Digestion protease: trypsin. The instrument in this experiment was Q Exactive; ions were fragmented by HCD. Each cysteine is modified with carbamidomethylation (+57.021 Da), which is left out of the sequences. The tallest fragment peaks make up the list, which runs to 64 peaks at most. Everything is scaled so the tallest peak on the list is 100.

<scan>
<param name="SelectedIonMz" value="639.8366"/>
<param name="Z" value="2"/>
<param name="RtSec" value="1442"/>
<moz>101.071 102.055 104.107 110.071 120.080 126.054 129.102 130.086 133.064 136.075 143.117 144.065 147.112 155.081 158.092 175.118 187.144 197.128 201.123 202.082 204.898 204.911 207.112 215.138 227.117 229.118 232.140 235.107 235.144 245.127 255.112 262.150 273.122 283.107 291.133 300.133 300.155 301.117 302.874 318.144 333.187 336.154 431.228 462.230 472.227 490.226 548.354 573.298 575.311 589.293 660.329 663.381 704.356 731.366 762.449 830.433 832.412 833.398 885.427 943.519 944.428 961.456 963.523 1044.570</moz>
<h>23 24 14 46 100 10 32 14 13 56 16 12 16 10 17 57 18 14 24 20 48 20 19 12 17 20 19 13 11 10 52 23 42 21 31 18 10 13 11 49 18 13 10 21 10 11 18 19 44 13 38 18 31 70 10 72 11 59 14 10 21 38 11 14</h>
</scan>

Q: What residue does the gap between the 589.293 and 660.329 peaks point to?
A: The step is 71.036; alanine (A) has residue mass 71.037 and matches it.

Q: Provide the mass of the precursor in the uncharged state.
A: Evaluating 2 × (m/z − 1.00728) gives 1277.659 Da.

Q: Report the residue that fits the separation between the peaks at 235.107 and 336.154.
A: Gap: 101.047 | Match: threonine (T) | Residue mass: 101.048

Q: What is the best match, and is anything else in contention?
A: {"FSTIVAAVEEGR": "99%"}

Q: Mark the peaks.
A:
ion	m/z
imm. E	102.055
imm. F	120.080
y1-NH3	158.092
y1	175.118
a2	207.112
y2	232.140
b2	235.107
int. AVE	300.155
b3-H2O	318.144
b3	336.154
b4-H2O	431.228
y4	490.226
y5	589.293
y6	660.329
y7	731.366
y8	830.433
y9	943.519
y10	1044.570